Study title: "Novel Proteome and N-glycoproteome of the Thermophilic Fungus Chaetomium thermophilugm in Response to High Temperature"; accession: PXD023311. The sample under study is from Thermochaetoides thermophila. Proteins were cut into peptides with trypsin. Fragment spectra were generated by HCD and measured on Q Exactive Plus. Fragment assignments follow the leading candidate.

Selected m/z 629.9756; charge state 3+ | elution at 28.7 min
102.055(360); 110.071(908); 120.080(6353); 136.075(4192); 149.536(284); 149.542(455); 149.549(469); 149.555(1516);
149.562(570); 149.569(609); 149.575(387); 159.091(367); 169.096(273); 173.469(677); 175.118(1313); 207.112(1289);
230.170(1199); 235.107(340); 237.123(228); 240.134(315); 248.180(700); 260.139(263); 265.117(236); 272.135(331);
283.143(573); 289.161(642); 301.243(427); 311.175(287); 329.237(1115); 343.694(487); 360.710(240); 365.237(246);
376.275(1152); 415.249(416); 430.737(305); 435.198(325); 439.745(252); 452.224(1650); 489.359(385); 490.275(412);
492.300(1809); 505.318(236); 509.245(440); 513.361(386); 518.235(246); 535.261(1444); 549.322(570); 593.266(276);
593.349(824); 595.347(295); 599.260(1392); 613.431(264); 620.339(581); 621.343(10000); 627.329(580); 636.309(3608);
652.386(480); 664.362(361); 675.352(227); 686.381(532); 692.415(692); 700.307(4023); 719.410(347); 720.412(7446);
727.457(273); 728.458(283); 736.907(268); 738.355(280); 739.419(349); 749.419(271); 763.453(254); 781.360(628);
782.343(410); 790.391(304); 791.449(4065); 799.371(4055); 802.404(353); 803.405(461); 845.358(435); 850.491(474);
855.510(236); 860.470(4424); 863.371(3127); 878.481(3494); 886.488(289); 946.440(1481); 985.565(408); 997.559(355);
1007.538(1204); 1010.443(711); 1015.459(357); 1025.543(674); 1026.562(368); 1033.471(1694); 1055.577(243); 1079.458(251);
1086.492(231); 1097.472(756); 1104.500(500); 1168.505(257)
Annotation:
  175.118 y(1)
  289.161 y(2)
  452.224 y(3)
  599.260 y(4)
  700.307 y(5)
  863.371 y(6)
  1010.443 y(7)
  1097.472 y(8)
  1168.505 y(9)
  329.237 b(1)
  492.300 b(2)
  621.343 b(3)
  720.412 b(4)
  791.449 b(5)
  878.481 b(6)
  1025.543 b(7)
  272.135 y(2)-NH3
  435.198 y(3)-NH3
  535.261 y(4)-CH4SO
  636.309 y(5)-CH4SO
  799.371 y(6)-CH4SO
  845.358 y(6)-H2O
  946.440 y(7)-CH4SO
  1033.471 y(8)-CH4SO
  1079.458 y(8)-H2O
  860.470 b(6)-H2O
  1007.538 b(7)-H2O
  301.243 a(1)
  593.349 a(3)
  692.415 a(4)
  763.453 a(5)
  850.491 a(6)
  997.559 a(7)
  207.112 int. SF-CO
  235.107 int. SF
  237.123 int. YT-CO
  265.117 int. YT
  102.055 immonium E
  120.080 immonium F
  136.075 immonium Y
  230.170 cleaved tag
Ranked matches:
1. (+229.16)-VYEVASFYTM(+15.99)YNR, probability 0.99
PTMs: a TMT 6/10/11-plex tag on the N-terminus and oxidation on M10 | Molecular formula: C84[13C]4H127N18[15N]O25S | Precursor error: -1.4 ppm | Share of listed intensity explained: 76% | Bonds covered: 12 of 12 | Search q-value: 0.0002 | Protein: Uncharacterized protein (CTHT_0052320, G0SDM6) | Residues: 175-187 | Taxon: Chaetomium thermophilum | Measured neutral mass: 1886.905 Da